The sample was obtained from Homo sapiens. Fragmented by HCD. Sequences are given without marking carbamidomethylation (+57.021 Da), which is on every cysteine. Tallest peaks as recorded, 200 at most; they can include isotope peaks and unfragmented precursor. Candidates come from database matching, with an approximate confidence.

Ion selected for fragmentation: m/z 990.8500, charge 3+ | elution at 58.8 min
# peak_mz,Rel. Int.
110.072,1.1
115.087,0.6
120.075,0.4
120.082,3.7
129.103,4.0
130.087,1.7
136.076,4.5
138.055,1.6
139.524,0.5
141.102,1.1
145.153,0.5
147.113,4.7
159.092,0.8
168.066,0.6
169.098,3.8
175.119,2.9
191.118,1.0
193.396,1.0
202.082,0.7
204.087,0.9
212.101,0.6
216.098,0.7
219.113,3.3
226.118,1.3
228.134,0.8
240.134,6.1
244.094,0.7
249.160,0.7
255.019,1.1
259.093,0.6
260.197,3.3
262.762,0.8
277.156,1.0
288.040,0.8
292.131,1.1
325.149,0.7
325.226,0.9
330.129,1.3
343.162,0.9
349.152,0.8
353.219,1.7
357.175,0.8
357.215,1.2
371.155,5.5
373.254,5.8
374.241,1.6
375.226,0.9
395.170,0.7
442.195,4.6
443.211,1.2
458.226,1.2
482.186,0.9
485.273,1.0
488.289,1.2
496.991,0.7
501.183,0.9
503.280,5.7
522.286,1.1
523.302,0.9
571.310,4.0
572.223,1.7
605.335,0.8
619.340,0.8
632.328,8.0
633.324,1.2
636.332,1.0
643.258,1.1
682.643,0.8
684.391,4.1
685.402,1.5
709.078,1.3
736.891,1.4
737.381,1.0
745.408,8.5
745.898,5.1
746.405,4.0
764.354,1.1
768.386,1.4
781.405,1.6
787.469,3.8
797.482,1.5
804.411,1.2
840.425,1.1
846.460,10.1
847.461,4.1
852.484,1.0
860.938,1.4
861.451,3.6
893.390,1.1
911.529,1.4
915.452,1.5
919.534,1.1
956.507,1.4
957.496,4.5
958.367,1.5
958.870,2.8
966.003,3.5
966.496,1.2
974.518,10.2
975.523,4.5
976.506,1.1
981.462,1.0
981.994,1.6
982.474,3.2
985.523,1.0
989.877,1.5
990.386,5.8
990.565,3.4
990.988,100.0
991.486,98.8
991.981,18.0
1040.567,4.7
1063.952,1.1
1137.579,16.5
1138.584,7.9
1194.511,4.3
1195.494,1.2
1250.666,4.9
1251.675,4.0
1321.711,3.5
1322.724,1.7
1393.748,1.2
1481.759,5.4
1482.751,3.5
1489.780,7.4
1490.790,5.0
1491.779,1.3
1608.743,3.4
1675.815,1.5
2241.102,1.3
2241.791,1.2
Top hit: IKDDVILNEPSADAPAALYQTIEENIK, firm, 99%
Mods: none
Error: +1.6 ppm
Measured neutral mass: 2969.528 Da
Peaks accounted for:
* 147.113 = y1
* 260.197 = y2
* 374.241 = y3
* 503.280 = y4
* 632.328 = y5
* 745.408 = y6
* 846.460 = y7
* 974.518 = y8
* 1137.579 = y9
* 1250.666 = y10
* 1321.711 = y11
* 1489.780 = y13
* 966.003 = y18 2+
* 357.215 = b3
* 571.310 = b5
* 684.391 = b6
* 797.482 = b7
* 911.529 = b8
* 1040.567 = b9
* 1481.759 = b14
* 860.938 = b17 2+
* 129.103 = y1-H2O
* 130.087 = y1-NH3
* 485.273 = y4-H2O
* 956.507 = y8-H2O
* 957.496 = y8-NH3
* 736.891 = y13-NH3 2+
* 277.156 = b5-H2O 2+
* 781.405 = b15-NH3 2+
* 141.102 = int AP-CO
* 169.098 = int AP
* 216.098 = int NE-CO
* 228.134 = int LN
* 240.134 = int APA
* 244.094 = int NE
* 259.093 = int EE
* 292.131 = int YQ
* 330.129 = int DDV
* 353.219 = int PAAL
* 357.175 = int LNE
* 371.155 = int PSAD
* 442.195 = int PSADA
* 458.226 = int KDDV
* 136.076 = imm(Y)
* 746.405 = y6 isotope
* 847.461 = y7 isotope
* 975.523 = y8 isotope
* 1138.584 = y9 isotope
* 1251.675 = y10 isotope
* 1322.724 = y11 isotope
* 1482.751 = b14 isotope
* 1490.790 = y13 isotope